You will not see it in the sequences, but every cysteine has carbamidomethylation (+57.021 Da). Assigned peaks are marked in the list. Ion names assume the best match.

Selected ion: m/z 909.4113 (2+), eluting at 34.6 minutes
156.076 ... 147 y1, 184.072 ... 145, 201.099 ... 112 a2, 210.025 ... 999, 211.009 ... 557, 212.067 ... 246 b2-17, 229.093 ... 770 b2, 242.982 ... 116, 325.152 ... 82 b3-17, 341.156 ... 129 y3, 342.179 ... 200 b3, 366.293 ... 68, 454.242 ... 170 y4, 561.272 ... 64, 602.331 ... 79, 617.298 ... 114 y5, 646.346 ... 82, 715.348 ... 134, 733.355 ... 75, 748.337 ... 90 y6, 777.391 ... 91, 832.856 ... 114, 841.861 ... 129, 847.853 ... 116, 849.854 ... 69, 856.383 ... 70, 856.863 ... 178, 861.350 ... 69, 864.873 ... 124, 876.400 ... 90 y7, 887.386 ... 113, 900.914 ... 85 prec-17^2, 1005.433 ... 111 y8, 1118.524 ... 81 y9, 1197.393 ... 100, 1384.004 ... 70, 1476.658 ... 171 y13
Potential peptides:
* NNIGADDIEQMYLNAH, probability 99%
Mods: none
Chemical formula: C76H116N22O28S
Explained intensity: 42%
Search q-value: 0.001
Precursor neutral mass: 1816.808 Da
Peptide ends: one end was not made by the enzyme
Order taken from the database: G4-D7, N14-A15

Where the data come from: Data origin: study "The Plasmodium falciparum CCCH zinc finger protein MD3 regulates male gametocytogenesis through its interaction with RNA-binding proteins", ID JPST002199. Protease for the digest: trypsin. Tandem mass spectra were obtained by HCD.